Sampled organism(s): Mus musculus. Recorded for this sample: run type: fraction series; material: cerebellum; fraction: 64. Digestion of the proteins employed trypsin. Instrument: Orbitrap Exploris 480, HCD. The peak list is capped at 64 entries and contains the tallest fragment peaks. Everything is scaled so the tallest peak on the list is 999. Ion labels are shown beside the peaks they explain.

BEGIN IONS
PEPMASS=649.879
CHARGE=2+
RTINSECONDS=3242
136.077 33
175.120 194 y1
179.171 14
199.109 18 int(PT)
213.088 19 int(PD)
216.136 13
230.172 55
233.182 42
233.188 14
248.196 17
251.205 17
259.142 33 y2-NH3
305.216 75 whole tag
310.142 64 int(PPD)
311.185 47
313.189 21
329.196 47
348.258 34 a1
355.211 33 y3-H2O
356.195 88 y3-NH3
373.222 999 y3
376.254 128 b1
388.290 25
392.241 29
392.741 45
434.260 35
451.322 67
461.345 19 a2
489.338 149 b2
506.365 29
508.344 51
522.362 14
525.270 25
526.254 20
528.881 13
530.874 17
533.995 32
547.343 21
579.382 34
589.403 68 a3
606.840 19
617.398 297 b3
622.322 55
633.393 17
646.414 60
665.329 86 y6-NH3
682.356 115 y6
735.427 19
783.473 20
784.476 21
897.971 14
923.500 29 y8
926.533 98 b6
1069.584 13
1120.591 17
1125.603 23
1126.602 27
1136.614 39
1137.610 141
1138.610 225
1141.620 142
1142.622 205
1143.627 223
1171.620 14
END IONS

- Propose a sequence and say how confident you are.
  [TMTpro]-ALQPPDPTR
Probability correct: 0.95

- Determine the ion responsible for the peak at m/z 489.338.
  The peak at m/z 489.338 belongs to b2, i.e. the first 2 residues (AL), charge 1+.

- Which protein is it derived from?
  Iron-sulfur cluster co-chaperone protein HscB (Hscb, Q8K3A0), residues 62 to 70.

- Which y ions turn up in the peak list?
  y1, y3, y6 and y8.